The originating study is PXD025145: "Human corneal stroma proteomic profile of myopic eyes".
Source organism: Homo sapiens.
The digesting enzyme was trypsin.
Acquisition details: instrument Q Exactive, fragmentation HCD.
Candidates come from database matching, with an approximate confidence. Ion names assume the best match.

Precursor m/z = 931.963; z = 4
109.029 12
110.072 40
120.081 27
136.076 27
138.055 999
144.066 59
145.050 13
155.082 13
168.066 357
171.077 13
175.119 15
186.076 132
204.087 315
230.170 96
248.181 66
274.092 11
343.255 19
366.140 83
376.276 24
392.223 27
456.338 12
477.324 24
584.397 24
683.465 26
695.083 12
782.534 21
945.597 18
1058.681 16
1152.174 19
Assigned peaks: none made
Suggested sequence: unidentified